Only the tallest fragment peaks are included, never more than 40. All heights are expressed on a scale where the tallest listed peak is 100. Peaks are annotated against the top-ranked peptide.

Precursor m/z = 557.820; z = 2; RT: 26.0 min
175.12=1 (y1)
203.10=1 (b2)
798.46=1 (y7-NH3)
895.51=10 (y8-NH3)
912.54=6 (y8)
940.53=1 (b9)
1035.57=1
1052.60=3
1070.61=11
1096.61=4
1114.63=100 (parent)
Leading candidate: TTPTGRIVNR 60%

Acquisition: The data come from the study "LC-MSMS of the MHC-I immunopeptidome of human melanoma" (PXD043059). Source species: Homo sapiens. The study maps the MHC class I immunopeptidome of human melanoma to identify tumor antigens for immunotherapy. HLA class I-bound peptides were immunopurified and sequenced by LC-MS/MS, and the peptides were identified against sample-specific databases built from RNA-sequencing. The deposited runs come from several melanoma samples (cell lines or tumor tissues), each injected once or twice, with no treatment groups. Conditions of this sample: extract: MHC class I immunoprecipitated peptides. Peptides analyzed as is, no protease digest. The peptides were measured on orbitrap.